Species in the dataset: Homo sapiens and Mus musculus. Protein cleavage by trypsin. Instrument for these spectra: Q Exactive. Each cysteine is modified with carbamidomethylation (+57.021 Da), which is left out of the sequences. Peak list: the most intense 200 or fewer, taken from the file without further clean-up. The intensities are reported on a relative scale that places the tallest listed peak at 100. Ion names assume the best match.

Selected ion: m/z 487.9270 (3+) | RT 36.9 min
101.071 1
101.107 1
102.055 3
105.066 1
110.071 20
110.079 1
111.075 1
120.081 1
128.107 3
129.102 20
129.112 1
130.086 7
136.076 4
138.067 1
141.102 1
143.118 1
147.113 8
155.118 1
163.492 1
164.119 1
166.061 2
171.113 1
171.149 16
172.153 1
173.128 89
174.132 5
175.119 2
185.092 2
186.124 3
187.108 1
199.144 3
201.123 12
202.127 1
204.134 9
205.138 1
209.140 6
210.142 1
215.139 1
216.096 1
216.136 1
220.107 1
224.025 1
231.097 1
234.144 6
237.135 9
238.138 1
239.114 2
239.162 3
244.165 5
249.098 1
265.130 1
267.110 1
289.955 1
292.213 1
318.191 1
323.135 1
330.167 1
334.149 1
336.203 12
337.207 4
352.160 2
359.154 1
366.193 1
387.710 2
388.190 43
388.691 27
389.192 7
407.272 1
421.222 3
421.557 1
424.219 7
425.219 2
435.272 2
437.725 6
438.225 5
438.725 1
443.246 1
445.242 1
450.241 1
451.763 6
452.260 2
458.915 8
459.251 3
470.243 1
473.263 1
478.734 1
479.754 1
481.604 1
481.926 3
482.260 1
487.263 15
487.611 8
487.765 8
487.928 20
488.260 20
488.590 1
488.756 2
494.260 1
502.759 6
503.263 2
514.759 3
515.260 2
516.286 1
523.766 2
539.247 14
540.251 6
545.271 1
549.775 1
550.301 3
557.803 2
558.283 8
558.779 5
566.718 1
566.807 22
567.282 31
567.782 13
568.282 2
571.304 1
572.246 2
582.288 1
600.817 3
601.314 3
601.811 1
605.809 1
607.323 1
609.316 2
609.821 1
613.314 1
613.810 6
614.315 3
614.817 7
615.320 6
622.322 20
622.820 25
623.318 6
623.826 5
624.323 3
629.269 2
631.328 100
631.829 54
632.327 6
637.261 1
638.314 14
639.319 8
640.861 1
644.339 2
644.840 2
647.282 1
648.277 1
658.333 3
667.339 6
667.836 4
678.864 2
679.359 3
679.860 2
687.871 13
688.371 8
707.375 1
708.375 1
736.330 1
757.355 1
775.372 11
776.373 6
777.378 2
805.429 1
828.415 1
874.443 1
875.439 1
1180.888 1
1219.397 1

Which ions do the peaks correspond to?
147.113 = y1, 234.144 = y2, 451.763 = y7++, 516.286 = y8++, 566.807 = y9++, 631.328 = y10++, 421.222 = y10+++, 687.871 = y11++, 458.915 = y11+++, 201.123 = b2, 330.167 = b3, 550.301 = b9++, 614.817 = b10++, 658.333 = b11++, 129.102 = y1-H2O, 130.086 = y1-NH3, 216.136 = y2-H2O, 443.246 = y7-NH3++, 557.803 = y9-H2O++, 622.322 = y10-H2O++, 622.820 = y10-NH3++, 678.864 = y11-H2O++, 679.359 = y11-NH3++, 605.809 = b10-H2O++, 173.128 = a2, 481.926 = precursor-H2O+++, 487.928 = precursor+++, 231.097 = internal-ET, 101.107 = K immonium, 102.055 = E immonium, 174.132 = a2 M+1, 202.127 = b2 M+1, 421.557 = y10+++ M+1, 459.251 = y11+++ M+1, 482.260 = precursor-H2O+++ M+1, 488.260 = precursor+++ M+1, 488.590 = precursor+++ M+2, 615.320 = b10++ M+1, 623.318 = y10-NH3++ M+1, 623.826 = y10-NH3++ M+2, 624.323 = y10-NH3++ M+3, 631.829 = y10++ M+1, 632.327 = y10++ M+2, 679.860 = y11-NH3++ M+1, 688.371 = y11++ M+1

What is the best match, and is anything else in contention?
SLETENRRLESK
Estimated probability: 0.99
Next best: none found